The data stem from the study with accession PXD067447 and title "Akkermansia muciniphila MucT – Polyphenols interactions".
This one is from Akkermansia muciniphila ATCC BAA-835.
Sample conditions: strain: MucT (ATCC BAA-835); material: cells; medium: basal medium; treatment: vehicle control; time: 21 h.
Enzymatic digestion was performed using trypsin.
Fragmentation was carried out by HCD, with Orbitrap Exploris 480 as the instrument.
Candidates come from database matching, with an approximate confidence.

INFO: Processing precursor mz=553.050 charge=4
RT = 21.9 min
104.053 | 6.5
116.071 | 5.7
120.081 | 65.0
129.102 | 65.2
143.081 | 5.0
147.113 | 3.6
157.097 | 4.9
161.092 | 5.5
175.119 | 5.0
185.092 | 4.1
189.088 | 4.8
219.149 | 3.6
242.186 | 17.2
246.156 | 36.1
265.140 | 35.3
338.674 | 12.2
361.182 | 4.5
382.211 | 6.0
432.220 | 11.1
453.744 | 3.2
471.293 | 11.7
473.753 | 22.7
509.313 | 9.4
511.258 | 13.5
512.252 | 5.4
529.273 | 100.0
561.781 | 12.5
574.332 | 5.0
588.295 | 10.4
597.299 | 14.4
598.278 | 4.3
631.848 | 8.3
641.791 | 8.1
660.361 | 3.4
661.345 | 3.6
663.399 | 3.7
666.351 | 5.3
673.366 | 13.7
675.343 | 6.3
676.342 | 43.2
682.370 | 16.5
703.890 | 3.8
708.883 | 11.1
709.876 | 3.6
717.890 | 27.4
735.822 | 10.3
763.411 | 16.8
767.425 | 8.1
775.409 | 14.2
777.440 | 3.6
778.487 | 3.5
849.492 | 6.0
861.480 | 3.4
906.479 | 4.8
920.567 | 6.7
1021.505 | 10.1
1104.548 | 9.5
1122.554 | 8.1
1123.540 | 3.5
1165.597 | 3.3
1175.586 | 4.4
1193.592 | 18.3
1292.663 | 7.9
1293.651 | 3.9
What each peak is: {"175.12": "y1", "246.16": "y2", "361.18": "y3", "432.22": "y4", "529.27": "y5", "265.14": "y5^2", "676.34": "y6", "338.67": "y6^2", "775.41": "y7", "242.19": "b2", "574.33": "b12^2", "631.85": "b13^2", "682.37": "b14^2", "717.89": "b15^2", "767.43": "b16^2", "511.26": "y5-18", "512.25": "y5-17", "673.37": "b14-18^2", "708.88": "b15-18^2", "120.08": "Imm-F"}
Candidate: LKPGARPLAGGEDTAVFPADAR
How sure: 99%
Mods: none; Theoretical neutral mass: 2208.1651 Da; Share of listed intensity explained: 55%; Cleavages seen: 11 of 21; Protein's organism: Akkermansia muciniphila; Measured neutral mass: 2208.171 Da